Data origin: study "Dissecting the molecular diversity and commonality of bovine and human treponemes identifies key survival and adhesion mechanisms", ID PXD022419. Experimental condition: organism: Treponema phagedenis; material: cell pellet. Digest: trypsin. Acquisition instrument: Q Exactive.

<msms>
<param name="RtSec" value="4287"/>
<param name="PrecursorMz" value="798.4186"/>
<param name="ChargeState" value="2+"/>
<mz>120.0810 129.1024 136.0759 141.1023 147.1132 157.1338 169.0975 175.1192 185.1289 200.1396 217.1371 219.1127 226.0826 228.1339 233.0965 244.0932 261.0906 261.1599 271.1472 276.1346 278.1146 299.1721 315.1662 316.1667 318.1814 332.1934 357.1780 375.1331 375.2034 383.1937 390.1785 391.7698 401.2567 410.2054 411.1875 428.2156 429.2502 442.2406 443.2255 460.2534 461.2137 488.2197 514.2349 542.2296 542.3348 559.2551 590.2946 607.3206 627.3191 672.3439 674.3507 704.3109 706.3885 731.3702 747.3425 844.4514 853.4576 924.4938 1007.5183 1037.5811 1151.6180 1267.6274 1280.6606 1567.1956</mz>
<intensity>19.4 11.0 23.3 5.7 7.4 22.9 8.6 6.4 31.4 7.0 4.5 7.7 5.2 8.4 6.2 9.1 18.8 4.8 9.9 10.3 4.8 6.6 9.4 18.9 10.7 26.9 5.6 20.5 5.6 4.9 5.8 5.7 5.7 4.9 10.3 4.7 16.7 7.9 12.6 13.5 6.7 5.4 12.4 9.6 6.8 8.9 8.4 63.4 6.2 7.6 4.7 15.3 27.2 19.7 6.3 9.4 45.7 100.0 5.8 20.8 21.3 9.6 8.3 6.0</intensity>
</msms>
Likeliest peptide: ALMENIAFVFQNAK (high)
PTMs: none | Molecular formula: C73H114N18O20S | Theoretical neutral mass: 1594.8177 Da | Error: +3.1 ppm | Backbone bonds with an ion: 11 of 13 | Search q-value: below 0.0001 | Measured neutral mass: 1594.823 Da | Order not fixed by the main ion series: A1-L2, N12-A13
Explained peaks: y_8 (924.4938), y_5 (607.3206), y_7 (853.4576), b_2 (185.1289), y_6 (706.3885), y_3 (332.1934), a_2 (157.1338), y_10 (1151.6180), y_9 (1037.5811), internal MEN (375.1331), imm. F (120.0810), b_3 (316.1667), internal ME (261.0906), y_4 (460.2534), y_4-NH3 (443.2255), y_1-H2O (129.1024), internal AFV (318.1814), internal FQ (276.1346), b_5-NH3 (542.2296), y_3-NH3 (315.1662), internal EN (244.0932), b_5 (559.2551), internal NI (228.1339), y_5-NH3 (590.2946), y_11 (1280.6606), y_4-H2O (442.2406), internal AF (219.1127), b_6 (672.3439), y_1 (147.1132), y_2-H2O (200.1396), internal FQNA (461.2137), internal NIA (299.1721), internal ME-CO (233.0965), internal FQN (390.1785), internal VFQ (375.2034), internal ENI (357.1780), internal LMEN (488.2197), internal EN-H2O (226.0826), internal ENIA (428.2156)